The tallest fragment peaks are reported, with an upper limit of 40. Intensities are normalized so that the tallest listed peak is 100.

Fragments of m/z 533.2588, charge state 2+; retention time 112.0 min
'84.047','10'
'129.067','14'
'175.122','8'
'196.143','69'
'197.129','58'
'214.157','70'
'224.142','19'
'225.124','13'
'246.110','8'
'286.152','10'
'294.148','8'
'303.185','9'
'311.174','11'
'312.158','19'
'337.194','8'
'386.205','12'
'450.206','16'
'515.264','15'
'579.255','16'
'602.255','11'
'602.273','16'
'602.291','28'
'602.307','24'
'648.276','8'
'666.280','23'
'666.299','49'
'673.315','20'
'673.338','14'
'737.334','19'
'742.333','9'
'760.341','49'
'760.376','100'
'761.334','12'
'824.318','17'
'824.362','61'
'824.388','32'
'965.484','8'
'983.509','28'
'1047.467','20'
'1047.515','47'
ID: QISASEM[Oxidation]QR
Certainty: 0.99
Elemental formula: C41H72N14O17S; Calculated mass: 1064.4921 Da; Precursor error: +10.3 ppm; Intensity explained: 38%; Measured neutral mass: 1064.503 Da
Matched peaks: y(1) +R at 175.122 | y(2) +Q at 303.185 | y(3) +M[Oxidation] at 450.206 | y(4) +E at 579.255 | y(5) +S at 666.280 | y(6) +A at 737.334 | y(7) +S at 824.362 | y(2)-NH3 at 286.152 | y(4)-CH4SO at 515.264 | y(5)-CH4SO at 602.291 | y(5)-H2O at 648.276 | y(6)-CH4SO at 673.338 | b(2)-H2O at 224.142 | b(2)-NH3 at 225.124 | b(3)-H2O at 311.174 | b(3)-NH3 at 312.158 | a(2) at 214.157 | int SAS at 246.110 | immonium E-H2O at 84.047

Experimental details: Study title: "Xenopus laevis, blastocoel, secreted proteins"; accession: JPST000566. The sample was prepared from Xenopus laevis. The sample was digested using trypsin.